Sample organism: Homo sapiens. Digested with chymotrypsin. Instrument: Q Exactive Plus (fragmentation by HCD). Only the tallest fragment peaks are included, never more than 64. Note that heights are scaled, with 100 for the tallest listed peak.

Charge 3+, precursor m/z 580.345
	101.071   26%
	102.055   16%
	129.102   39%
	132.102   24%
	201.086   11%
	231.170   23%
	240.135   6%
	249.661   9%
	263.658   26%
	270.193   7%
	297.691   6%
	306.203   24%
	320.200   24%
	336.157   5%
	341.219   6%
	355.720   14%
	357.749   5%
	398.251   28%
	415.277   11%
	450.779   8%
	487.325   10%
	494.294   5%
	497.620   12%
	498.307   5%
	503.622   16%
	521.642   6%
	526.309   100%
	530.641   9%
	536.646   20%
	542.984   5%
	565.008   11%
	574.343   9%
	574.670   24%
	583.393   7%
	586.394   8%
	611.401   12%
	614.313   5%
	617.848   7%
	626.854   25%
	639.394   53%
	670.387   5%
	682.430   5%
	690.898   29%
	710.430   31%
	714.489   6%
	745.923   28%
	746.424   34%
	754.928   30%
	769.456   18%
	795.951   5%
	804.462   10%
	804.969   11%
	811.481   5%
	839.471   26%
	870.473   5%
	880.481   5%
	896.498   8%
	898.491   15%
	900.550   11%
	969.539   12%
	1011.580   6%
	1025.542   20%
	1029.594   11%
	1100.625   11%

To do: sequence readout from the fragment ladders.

Precursor m/z 580.345, charge 3+, neutral mass 1738.013 Da.

y series, C-terminal residue first, counted from water plus a proton (19.018):
y1 132.102: +113.084 = L/I
y2 231.170: +99.068 = V
y4 487.325: +256.155 = a gap, perhaps K + Q
y5 586.394: +99.069 = V
y6 714.489: +128.095 = K
y ion 900.550: +186.061 = a gap, perhaps W, or A + D, or E + G
y ion 1029.594: +129.044 = E
y ion 1100.625: +71.031 = A
Delta (MH+ - last y): 638.40 = a gap (residues unknown)

With a proton (1.007) as the starting point, the b ladder from the N-terminus reads:
b2 270.193: +269.186 = a gap, perhaps L/I + R
b3 398.251: +128.058 = Q
b4 526.309: +128.058 = Q
b5 639.394: +113.085 = L/I
b6 710.430: +71.036 = A
b7 839.471: +129.041 = E
b8 896.498: +57.027 = G
b9 1025.542: +129.044 = E

That gives (269.186 Da)QQLAEGEKV(256.155 Da)VL; these steps do not settle the rest. Each L may be isoleucine.

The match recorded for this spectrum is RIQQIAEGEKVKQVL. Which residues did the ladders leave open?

269.186: RI, 269.185 by calculation
256.155: KQ, 256.154 by calculation
Whole peptide: calculated 1738.010 Da, measured 1738.013.

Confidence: 0.99
Peak identities: 526.309 is b4; 639.394 is b5; 746.424 is b13-NH3++; 710.430 is b6; 754.928 is b13++; 690.898 is b12++; 398.251 is b3; 745.923 is b13-H2O++; 263.658 is b4++; 839.471 is b7; 101.071 is imm. Q; 626.854 is b11++; 574.670 is precursor-NH3+++; 132.102 is y1; 320.200 is b5++; 231.170 is y2; 1025.542 is b9; 102.055 is imm. E; 355.720 is b6++; 611.401 is a5; 900.550 is y8; 201.086 is int. AE; 804.969 is b14++ M+1; 1029.594 is y9; 1100.625 is y10; 804.462 is b14++; 487.325 is y4; 574.343 is precursor-H2O+++; 586.394 is y5; 896.498 is b8; 450.779 is y8++; 270.193 is b2; 617.848 is b11-H2O++; 1011.580 is y9-H2O; 341.219 is y3-H2O; 714.489 is y6; 795.951 is b14-NH3++; 357.749 is y6++; 811.481 is a7